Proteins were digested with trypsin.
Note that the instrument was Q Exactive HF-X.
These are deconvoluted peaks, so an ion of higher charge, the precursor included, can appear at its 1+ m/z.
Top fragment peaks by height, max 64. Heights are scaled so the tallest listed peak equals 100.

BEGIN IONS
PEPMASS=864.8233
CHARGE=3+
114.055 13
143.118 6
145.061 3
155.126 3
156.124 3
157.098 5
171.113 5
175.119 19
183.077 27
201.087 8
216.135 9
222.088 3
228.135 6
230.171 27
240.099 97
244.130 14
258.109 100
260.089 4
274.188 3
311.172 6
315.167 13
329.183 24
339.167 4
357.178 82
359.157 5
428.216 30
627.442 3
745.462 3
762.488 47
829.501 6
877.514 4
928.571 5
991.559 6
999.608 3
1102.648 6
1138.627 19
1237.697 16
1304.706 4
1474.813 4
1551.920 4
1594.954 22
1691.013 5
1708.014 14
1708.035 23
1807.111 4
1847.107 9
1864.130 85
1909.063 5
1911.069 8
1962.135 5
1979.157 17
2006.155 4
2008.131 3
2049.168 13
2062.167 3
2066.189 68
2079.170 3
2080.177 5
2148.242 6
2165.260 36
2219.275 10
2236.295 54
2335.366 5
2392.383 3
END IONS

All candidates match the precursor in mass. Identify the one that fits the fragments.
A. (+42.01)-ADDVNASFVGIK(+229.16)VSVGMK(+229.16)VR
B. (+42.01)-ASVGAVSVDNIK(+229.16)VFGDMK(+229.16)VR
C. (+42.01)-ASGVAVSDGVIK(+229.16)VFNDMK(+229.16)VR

Choice C ((+42.01)-ASGVAVSDGVIK(+229.16)VFNDMK(+229.16)VR).

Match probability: 99%
Peak annotations:
- b1, 114.055
- VA-CO internal, 143.118
- SG internal, 145.061
- GV internal, 157.098
- VA internal, 171.113
- y1, 175.119
- b2-H2O, 183.077
- b2, 201.087
- GVA internal, 228.135
- cleaved tag, 230.171
- b3-H2O, 240.099
- SGV internal, 244.130
- b3, 258.109
- SDG internal, 260.089
- y2, 274.188
- SGVA internal, 315.167
- a4, 329.183
- b4-H2O, 339.167
- b4, 357.178
- VSDG internal, 359.157
- b5, 428.216
- GVIK(+229.16) internal, 627.442
- y4-NH3, 745.462
- y4, 762.488
- y5, 877.514
- y6, 991.559
- y7, 1138.627
- y8, 1237.697
- y9, 1594.954
- y10-NH3, 1691.013
- y10, 1708.035
- y11, 1807.111
- y12-NH3, 1847.107
- y12, 1864.130
- y13-NH3, 1962.135
- y13, 1979.157
- y14-NH3, 2049.168
- y14, 2066.189
- y15-NH3, 2148.242
- y15, 2165.260
- y16-NH3, 2219.275
- y16, 2236.295
- y17, 2335.366
- y18, 2392.383